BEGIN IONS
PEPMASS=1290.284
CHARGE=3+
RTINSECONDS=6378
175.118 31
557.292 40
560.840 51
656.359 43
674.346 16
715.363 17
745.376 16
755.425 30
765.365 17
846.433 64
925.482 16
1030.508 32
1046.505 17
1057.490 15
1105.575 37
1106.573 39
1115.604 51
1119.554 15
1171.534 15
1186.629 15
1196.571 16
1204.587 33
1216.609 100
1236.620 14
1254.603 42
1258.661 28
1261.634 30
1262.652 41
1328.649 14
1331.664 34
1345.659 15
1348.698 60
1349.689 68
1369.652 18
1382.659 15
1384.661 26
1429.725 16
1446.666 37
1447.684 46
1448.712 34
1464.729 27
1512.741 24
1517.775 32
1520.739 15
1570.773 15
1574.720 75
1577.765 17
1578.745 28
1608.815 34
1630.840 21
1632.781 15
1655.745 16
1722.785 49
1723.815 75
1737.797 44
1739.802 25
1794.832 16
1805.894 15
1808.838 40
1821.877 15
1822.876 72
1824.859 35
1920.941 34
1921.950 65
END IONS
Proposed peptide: IGTVSQEPILFSC[Carbamidomethyl]SIAEN[Deamidated]IAYGADDPSSVTAEEIQR (moderate, 70%) / IGTVSQEPILFSC[Carbamidomethyl]SIAENIAYGADDPSSVTAEEIQR as its M+1 isotope (very low, 15%)
Protein's organism: Homo sapiens
Precursor neutral mass: 3867.830 Da
What each peak is under the best match: y11 = 1216.609, y15 = 1574.720, y18 = 1921.950, y7 = 846.433, y16 = 1737.797, y17 = 1808.838, y13 = 1446.666, y12 = 1331.664, y1 = 175.118, b7 = 715.363, y29(2+) = 1577.765, b9 = 925.482, y5 = 674.346, y6 = 745.376, y10 = 1119.554, y28-NH3(2+) = 1520.739

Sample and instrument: The sample was obtained from Homo sapiens. Recorded for this sample: strain: NB4; material: cells; medium: RPMI-1640; method: label-free nanoLC-MS/MS, Q Exactive, Top10 HCD. The protein sample was treated with trypsin for digestion. The peptide ions were fragmented by HCD.